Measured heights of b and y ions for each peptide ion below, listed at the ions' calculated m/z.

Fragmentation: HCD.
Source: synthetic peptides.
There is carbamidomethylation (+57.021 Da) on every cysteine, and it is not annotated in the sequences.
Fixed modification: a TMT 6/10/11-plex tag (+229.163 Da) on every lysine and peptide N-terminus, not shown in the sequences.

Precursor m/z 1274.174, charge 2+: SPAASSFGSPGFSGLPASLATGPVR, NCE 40
175.119	26 y1
317.202	100 b1
371.240	9 y3
414.255	4 b2
428.262	24 y4
485.292	57 b3
529.309	13 y5
556.329	49 b4
600.346	16 y6
643.361	37 b5
713.430	11 y7
730.393	31 b6
800.462	11 y8
871.500	5 y9
877.462	19 b7
909.481	3 y19²⁺
934.483	32 b8
968.552	78 y10
1021.515	38 b9
1081.636	8 y11
1138.658	22 y12
1175.589	5 b11
1225.690	26 y13
1322.658	5 b12
1372.758	9 y14
1409.690	4 b13
1429.780	15 y15
1466.711	7 b14
1526.833	87 y16
1579.795	8 b15
1613.865	15 y17
1670.886	33 y18
1817.954	11 y19
1904.986	12 y20
1992.019	11 y21

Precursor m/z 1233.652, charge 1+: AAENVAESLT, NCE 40
301.207	67 b1
372.244	49 b2
501.287	75 b3
615.330	100 b4
714.398	25 b5
785.435	14 b6
914.478	7 b7
1001.510	1 b8

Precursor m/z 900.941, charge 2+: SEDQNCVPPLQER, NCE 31
175.119	17 y1
304.162	3 y2
317.202	7 b1
432.220	3 y3
446.245	9 b2
561.272	55 b3
642.357	12 y5
689.330	9 b4
739.410	100 y6
803.373	8 b5
838.478	11 y7
963.404	33 b6
998.509	8 y8
1062.472	86 b7
1112.552	11 y9
1159.525	4 b8
1240.610	43 y10
1355.637	9 y11
1369.662	4 b10
1484.680	7 y12
1626.763	14 b12

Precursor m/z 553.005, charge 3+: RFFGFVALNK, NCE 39
193.639	5 b1²⁺
245.663	2 y2²⁺
267.173	3 b2²⁺
302.205	3 y3²⁺
340.708	2 b3²⁺
369.218	13 b4²⁺
376.276	39 y1
386.271	5 b1
442.753	53 b5²⁺
490.319	100 y2
492.287	58 b6²⁺
527.805	63 b7²⁺
533.340	1 b2
584.347	12 b8²⁺
603.403	45 y3
641.369	6 b9²⁺
674.440	47 y4
680.408	1 b3
737.430	6 b4
773.508	5 y5
884.498	17 b5
983.566	7 b6
1054.604	9 b7
1167.688	2 b8
1281.731	1 b9

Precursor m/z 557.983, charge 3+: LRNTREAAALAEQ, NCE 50
147.076	100 y1
343.254	9 b1
435.777	14 b5²⁺
499.355	9 b2
500.298	16 b6²⁺
535.817	44 b7²⁺
571.336	67 b8²⁺
606.854	30 b9²⁺
663.396	14 b10²⁺

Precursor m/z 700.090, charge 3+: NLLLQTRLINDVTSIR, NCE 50
175.119	70 y1
288.203	9 y2
344.213	85 b1
375.235	8 y3
457.297	100 b2
459.256	4 y8²⁺
476.283	9 y4
534.840	9 b7²⁺
570.381	85 b3
575.351	39 y5
591.382	3 b8²⁺
647.924	2 b9²⁺
683.465	32 b4
690.378	5 y6
704.945	6 b10²⁺
762.459	18 b11²⁺
804.421	12 y7
811.524	13 b5
912.572	5 b6
917.505	8 y8
1030.589	6 y9

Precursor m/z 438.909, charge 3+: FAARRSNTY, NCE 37
182.081	83 y1
283.129	20 y2
338.211	20 b4²⁺
377.239	100 b1
416.261	10 b5²⁺
448.276	85 b2
459.777	39 b6²⁺
469.744	22 y8²⁺
516.799	12 b7²⁺
519.313	32 b3
567.323	5 b8²⁺
640.305	20 y5
675.414	12 b4

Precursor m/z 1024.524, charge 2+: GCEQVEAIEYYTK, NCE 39
287.192	29 b1
376.276	82 y1
447.222	33 b2
477.323	75 y2
576.265	62 b3
640.387	45 y3
704.323	100 b4
803.392	56 b5
932.435	88 b6
1003.472	66 b7
1045.577	14 y6
1116.556	39 b8
1245.598	39 b9
1344.725	6 y9
1408.662	8 b10
1472.783	2 y10
1571.725	2 b11

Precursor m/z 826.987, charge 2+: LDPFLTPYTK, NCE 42
343.254	28 b1
376.276	22 y1
458.281	100 b2
477.323	19 y2
555.334	5 b3
640.387	4 y3
702.402	11 b4
737.440	32 y4
815.486	6 b5
838.487	6 y5
916.534	2 b6
951.571	1 y6
1195.692	3 y8